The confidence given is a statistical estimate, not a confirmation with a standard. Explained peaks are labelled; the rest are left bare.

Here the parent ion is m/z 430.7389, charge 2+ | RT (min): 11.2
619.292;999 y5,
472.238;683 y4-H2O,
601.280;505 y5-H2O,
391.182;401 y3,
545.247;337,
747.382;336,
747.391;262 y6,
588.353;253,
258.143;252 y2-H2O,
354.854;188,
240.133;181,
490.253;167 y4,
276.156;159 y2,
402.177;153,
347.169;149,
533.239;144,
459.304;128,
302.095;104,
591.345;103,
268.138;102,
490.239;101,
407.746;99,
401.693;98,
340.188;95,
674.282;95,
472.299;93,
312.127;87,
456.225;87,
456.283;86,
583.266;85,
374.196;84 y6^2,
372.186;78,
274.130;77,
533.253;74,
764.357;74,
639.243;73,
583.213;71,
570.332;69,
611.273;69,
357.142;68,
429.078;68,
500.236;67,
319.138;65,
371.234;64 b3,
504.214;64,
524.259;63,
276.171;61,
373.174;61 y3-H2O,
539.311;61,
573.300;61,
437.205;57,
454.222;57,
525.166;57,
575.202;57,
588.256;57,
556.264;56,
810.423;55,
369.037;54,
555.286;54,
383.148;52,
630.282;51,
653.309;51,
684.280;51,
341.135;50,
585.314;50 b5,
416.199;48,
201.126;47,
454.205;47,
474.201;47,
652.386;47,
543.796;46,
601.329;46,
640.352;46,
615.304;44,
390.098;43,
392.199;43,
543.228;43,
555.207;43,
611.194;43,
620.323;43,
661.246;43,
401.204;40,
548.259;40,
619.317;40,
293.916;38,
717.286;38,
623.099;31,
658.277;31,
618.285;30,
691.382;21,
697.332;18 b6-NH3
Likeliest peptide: IKEVDEK, near certain, 98%
Precursor mass error: -2.1 ppm; Matched intensity: 38%; Backbone bonds with an ion: 5 of 6; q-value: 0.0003; Source protein: 3-hydroxy-3-methylglutaryl CoA synthase (CCNA_01498, A0A0H3C882); Location: 456-462; Protein's organism: Caulobacter vibrioides; Order not shown by the fragments: E6-K7

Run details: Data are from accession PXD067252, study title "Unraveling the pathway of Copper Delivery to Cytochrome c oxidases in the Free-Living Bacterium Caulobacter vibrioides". Species of origin: Caulobacter vibrioides NA1000. The sample: strain: NA1000; material: whole cells. Enzyme: trypsin. The instrument in this experiment was timsTOF Pro.